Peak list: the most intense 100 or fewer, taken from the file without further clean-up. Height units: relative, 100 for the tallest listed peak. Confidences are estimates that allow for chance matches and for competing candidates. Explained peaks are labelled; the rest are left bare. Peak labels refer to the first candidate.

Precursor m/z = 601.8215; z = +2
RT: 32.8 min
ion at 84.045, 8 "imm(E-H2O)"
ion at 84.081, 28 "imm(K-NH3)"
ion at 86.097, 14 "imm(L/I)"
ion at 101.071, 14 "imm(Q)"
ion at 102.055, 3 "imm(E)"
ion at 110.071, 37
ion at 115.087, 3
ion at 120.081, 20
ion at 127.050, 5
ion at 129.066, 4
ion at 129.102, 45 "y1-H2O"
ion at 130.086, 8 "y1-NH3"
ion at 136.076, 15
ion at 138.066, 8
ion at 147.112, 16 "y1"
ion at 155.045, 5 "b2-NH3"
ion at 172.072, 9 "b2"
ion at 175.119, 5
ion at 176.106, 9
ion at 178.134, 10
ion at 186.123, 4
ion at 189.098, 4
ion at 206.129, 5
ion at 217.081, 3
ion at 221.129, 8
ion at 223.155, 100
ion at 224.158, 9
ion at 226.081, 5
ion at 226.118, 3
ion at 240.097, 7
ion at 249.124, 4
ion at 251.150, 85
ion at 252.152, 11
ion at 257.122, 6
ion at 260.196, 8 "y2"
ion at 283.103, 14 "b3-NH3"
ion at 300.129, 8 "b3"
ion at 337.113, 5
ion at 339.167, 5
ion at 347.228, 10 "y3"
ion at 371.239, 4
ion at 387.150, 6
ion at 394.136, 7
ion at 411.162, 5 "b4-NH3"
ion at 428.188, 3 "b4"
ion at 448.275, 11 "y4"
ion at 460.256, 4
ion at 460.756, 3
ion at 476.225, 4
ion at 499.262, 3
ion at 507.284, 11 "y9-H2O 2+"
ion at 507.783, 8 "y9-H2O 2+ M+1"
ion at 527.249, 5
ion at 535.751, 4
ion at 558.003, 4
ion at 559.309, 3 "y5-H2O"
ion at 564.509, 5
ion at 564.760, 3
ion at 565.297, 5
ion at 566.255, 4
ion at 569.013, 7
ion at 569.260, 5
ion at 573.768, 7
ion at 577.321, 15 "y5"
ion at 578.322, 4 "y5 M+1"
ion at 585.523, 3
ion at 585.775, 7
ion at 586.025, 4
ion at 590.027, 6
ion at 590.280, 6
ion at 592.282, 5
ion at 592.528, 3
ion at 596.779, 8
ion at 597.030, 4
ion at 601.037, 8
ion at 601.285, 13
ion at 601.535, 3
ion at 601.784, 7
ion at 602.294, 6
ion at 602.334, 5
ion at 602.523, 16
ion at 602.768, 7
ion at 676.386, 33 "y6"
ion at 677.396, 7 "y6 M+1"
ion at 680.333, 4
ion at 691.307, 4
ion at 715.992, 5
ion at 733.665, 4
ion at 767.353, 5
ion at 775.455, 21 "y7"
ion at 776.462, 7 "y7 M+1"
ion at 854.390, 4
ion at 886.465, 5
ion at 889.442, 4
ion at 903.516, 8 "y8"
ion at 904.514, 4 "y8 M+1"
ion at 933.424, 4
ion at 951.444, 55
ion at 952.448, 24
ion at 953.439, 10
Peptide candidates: {"GNQQVVETSLK": 0.99}
Modifications: none; Formula: C50H87N15O19; Calculated monoisotopic mass: 1201.6303 Da; Precursor error: -1.5 ppm; Matched intensity: 32%; Bonds covered: 9 of 10; Protein match: FMR1-interacting protein NUFIP2 (Nufip2, Q5F2E7); Residues: 127-137; Neutral mass: 1201.628 Da

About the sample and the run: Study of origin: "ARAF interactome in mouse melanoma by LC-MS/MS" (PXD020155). The origin of the sample is Mus musculus. Sample conditions: strain: NRAS-mutated mouse melanoma cells; material: cultured melanoma cells; medium: HAM F-12 with 10% fetal bovine serum; extract: anti-ARAF immunoprecipitation, on-bead tryptic digest. Digest: trypsin. Peptides were fragmented with HCD and the spectra were recorded on Q Exactive HF-X.